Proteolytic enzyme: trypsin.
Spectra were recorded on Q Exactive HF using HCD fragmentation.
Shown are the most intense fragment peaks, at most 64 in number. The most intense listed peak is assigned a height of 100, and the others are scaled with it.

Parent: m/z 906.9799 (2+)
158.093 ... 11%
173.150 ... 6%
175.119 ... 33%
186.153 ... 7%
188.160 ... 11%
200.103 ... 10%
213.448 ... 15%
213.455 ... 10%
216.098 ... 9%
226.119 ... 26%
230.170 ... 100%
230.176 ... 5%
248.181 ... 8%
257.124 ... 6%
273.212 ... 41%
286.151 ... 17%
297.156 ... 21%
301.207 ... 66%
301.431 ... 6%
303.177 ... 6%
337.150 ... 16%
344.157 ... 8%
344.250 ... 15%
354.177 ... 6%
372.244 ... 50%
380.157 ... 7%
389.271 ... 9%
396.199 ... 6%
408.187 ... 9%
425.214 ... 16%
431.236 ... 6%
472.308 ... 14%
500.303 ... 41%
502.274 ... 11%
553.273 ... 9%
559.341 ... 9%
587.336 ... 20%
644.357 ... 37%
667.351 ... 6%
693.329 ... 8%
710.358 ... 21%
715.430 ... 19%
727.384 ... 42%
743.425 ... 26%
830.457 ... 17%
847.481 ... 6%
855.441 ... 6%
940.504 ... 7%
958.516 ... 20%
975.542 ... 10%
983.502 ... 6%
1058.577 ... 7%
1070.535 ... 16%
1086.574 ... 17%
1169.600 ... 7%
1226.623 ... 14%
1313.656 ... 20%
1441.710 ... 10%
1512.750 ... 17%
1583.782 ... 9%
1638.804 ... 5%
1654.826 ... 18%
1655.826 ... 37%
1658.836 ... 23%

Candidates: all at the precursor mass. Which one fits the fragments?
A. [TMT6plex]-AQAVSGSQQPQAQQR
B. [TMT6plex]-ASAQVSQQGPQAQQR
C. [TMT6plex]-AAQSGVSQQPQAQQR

Option C: [TMT6plex]-AAQSGVSQQPQAQQR. Totals of matched b and y ions: 16 for A, 10 for B and 22 for C.

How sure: 0.99
Interpreted peaks: y1-NH3+ (158.09); y1+ (175.12); internal-AQ (200.10); internal-QS (216.10); internal-QP (226.12); tag ion (230.17); internal-QQ (257.12); a1+ (273.21); y2-NH3+ (286.15); internal-PQA (297.16); b1+ (301.21); y2+ (303.18); internal-SQQ (344.16); a2+ (344.25); internal-QQP (354.18); b2+ (372.24); internal-QPQA (425.21); y3+ (431.24); a3+ (472.31); b3+ (500.30); y4+ (502.27); internal-PQAQQ (553.27); a4+ (559.34); b4+ (587.34); b5+ (644.36); y6-NH3+ (710.36); a6+ (715.43); y6+ (727.38); b6+ (743.43); b7+ (830.46); y7+ (855.44); b8-H2O+ (940.50); b8+ (958.52); y8+ (983.50); a9+ (1058.58); y9+ (1070.54); b9+ (1086.57); y10+ (1169.60); y11+ (1226.62); y12+ (1313.66); y13+ (1441.71); y14+ (1512.75)